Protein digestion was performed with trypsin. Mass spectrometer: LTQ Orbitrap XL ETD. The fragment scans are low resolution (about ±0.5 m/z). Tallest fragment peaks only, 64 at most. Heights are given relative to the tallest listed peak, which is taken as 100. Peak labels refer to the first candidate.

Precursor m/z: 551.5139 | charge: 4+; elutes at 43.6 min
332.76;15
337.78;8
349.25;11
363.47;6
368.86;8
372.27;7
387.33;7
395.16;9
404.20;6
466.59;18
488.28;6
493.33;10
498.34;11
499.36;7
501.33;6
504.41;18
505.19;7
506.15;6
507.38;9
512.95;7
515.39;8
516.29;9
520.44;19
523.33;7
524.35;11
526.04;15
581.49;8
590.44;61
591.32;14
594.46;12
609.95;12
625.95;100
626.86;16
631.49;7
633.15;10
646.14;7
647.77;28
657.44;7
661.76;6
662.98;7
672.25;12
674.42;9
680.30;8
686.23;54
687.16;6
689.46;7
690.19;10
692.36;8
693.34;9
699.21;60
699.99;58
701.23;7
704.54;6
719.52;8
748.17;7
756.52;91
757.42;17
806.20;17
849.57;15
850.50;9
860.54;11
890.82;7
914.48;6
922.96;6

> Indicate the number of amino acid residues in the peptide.
A total of 18 residues.

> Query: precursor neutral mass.
The neutral mass is 2202.026 Da, from (m/z − 1.00728) × 4.

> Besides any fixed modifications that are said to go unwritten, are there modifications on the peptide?
Yes, modified as follows: oxidation on M1.

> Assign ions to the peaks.
488.28 is y4+, 590.44 is y9++, 625.95 is y10++ +A, 699.21 is y11++ +F, 756.52 is y12++ +N, 686.23 is y17+++, 692.36 is b6+, 512.95 is b9++ +NFA, 719.52 is b12++ +QER, 922.96 is b15++ +YDE, 806.20 is y13++ or b7+, 849.57 is y14++ or b14-H2O++

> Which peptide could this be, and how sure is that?
M[Oxidation]DDKSVNFAQERYDEIVK
Posterior probability: 99%
Alternative assignments: none